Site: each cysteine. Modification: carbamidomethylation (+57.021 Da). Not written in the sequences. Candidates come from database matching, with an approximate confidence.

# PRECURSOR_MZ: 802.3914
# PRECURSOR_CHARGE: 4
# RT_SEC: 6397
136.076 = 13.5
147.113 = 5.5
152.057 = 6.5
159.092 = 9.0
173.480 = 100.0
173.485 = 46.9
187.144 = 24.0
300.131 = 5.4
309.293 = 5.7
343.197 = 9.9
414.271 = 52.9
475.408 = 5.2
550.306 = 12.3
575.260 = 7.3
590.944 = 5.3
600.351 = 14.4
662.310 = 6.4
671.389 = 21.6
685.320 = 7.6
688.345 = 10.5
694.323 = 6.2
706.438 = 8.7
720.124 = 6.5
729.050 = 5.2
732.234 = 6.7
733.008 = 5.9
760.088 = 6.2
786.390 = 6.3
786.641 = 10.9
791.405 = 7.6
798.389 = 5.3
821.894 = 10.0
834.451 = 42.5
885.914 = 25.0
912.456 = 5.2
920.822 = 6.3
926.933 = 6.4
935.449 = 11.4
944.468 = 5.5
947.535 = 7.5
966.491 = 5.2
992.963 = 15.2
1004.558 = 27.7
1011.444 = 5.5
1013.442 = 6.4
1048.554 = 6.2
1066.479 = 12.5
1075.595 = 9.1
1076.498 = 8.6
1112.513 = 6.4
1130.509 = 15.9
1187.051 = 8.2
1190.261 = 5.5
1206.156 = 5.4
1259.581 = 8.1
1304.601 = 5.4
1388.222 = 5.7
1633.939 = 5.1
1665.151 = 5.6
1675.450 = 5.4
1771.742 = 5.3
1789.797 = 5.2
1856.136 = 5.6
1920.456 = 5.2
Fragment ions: [(147.113, "y1 +K"), (414.271, "y4 +PGI"), (600.351, "y5 +W"), (671.389, "y6 +A"), (834.451, "y7 +Y"), (947.535, "y8 +L"), (1004.558, "y9 +G"), (1075.595, "y10 +A"), (575.260, "b5"), (688.345, "b6 +I"), (885.914, "b16++"), (590.944, "b16+++"), (935.449, "b17++ +V"), (992.963, "b18++ +D"), (662.310, "b18+++"), (1066.479, "b19++ +M[Oxidation]"), (1130.509, "b21++ +AG"), (1187.051, "b22++ +L"), (926.933, "b17-NH3++"), (1259.581, "b23-H2O++"), (786.390, "p-CH4SO++++"), (300.131, "int NNA"), (136.076, "imm Y"), (159.092, "imm W"), (786.641, "p-CH4SO++++ isotope")]
Best candidate: M[Oxidation]KNNAIVGNIGHFDNEVDM[Oxidation]AGLYAWPGIK [fairly confident, 90%]
Bond coverage: 13 of 28; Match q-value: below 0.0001; Organism: Chlamydomonas reinhardtii; Neutral mass: 3205.536 Da; Residues the ladder does not order: M1-A5, V7-E16, P26-I28

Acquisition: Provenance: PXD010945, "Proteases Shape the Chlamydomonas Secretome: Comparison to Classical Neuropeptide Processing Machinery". Organism: Chlamydomonas reinhardtii. Sample details: material: soluble secretome of mating gametes; extract: SDS-PAGE gel slice, tryptic digest. Protease for the digest: trypsin. The fragmentation method was HCD, and the measurements were made on Orbitrap Fusion.